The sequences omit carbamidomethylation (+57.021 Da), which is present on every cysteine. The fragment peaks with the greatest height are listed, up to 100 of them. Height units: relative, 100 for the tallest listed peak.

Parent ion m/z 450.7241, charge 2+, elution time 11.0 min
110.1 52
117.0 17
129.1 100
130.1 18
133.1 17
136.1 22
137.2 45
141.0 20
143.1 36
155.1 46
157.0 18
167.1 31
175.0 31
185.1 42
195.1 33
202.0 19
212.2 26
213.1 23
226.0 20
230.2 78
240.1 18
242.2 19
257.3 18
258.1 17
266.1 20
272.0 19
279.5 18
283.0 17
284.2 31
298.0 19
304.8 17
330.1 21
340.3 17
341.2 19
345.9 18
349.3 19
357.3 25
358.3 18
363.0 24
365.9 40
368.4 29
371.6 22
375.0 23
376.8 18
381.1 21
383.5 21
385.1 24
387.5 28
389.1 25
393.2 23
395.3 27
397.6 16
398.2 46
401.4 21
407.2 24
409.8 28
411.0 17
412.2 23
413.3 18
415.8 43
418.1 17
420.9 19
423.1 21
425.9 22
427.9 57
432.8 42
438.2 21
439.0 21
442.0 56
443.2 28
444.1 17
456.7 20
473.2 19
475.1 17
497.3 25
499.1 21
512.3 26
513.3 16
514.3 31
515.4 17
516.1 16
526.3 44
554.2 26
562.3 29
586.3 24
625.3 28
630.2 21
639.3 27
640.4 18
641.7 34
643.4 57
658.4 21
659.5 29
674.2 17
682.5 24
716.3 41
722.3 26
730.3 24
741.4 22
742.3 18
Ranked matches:
- QEEELPR 0.90
Theoretical neutral mass: 899.4349 Da | Bond coverage: 5 of 6 | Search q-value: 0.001 | Protein match: Rab11 family-interacting protein 1 (RAB11FIP1, Q6WKZ4) | Protein positions: 702-708 | Neutral mass: 899.434 Da | Residues the ladder does not order: Q1-E2
Ions assigned: y1 (175.0), a2 (230.2), b2-H2O (240.1), y2 (272.0), y3 (385.1), p-H2O^2 (442.0), y4 (514.3), b4 (516.1), y5 (643.4)

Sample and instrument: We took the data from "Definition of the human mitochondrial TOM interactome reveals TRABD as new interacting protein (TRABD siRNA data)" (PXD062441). The sample analysed here came from Homo sapiens. Sample details: strain: HEK293 Flp-In T-REx; material: whole cell lysate; medium: SILAC DMEM high glucose with 10% dialyzed FBS; time: 72 h after siRNA transfection; silac mix: TRABD siRNA versus non-targeting siRNA. The digestion used trypsin. The measurements used Orbitrap Ascend as the mass spectrometer and HCD for fragmentation. The fragment scans are low resolution (about ±0.5 m/z).